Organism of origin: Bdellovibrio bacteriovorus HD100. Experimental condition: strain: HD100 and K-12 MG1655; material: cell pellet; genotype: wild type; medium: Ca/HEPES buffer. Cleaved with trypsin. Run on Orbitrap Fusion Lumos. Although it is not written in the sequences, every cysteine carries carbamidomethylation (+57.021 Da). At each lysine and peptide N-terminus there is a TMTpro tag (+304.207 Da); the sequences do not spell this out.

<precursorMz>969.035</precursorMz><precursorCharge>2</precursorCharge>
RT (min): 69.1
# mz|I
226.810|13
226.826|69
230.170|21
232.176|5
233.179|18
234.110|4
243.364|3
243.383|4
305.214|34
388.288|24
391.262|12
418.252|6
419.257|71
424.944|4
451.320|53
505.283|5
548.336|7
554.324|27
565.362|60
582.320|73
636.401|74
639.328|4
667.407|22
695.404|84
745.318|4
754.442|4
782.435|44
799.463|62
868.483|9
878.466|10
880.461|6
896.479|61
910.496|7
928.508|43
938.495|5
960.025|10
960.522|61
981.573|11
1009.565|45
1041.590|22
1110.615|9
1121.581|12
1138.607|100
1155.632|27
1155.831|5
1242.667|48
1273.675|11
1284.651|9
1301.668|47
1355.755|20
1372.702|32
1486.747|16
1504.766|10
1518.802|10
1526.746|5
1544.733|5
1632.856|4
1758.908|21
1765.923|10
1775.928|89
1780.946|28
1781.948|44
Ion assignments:
whole tag	305.21
a1	391.26
b1	419.26
y1	451.32
y2-NH3	548.34
a2	554.32
y2	565.36
b2	582.32
y3	636.40
a3	667.41
b3	695.40
a4	754.44
b4	782.44
y4	799.46
a5	868.48
b5-H2O	878.47
b5	896.48
y5-H2O	910.50
y5	928.51
precursor-H2O^2	960.03
precursor-NH3^2	960.52
a6	981.57
b6	1009.57
y6	1041.59
a7	1110.62
b7-NH3	1121.58
b7	1138.61
y7	1155.63
y8	1242.67
a8	1273.68
b8-NH3	1284.65
b8	1301.67
y9	1355.76
b9	1372.70
b10	1486.75
y10	1518.80
Assignment: NYLSNLEYANK
Assignment confidence: confident, 99%
Share of listed intensity explained: 75%
Bond coverage: 10 of 10
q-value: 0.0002
Source protein: Putative inactivated Zn-dependent peptidase, PMBA ortholog (pmbA, Q6MPA0)
Protein's organism: Bdellovibrio bacteriovorus
Neutral mass: 1936.055 Da
Residues the ladder does not order: none